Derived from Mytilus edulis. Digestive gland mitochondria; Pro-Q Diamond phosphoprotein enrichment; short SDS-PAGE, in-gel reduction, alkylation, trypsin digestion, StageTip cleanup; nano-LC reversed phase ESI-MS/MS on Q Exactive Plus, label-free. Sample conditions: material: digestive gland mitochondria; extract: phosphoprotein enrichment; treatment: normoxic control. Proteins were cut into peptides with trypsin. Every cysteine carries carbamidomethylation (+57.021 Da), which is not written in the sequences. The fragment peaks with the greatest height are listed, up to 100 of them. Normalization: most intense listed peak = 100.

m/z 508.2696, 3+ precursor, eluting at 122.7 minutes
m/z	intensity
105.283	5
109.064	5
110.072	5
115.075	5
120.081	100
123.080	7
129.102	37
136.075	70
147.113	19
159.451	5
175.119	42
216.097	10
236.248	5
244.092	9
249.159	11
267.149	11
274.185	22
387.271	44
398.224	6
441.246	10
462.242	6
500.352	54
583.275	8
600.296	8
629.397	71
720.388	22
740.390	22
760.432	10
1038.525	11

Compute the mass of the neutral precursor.
Result 1521.787 Da; calc: (m/z − 1.00728) × 3.

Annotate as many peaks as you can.
175.119 -> y1 | 274.185 -> y2 | 387.271 -> y3 | 500.352 -> y4 | 629.397 -> y5 | 760.432 -> y6 | 1038.525 -> y8 | 244.092 -> b2 | 600.296 -> b5 | 583.275 -> b5-NH3 | 216.097 -> a2 | 136.075 -> Imm-Y

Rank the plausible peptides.
- NELKDYMELLVR - very strong

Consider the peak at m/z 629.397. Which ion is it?
Peak at m/z 629.397, assigned y5: the last 5 residues (ELLVR), charge 1+.

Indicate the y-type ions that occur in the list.
y1, y2, y3, y4, y5, y6 and y8.

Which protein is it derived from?
Fe-S oxidoreductase (MEDL_30065, A0A8S3SE58), residues 272 to 283.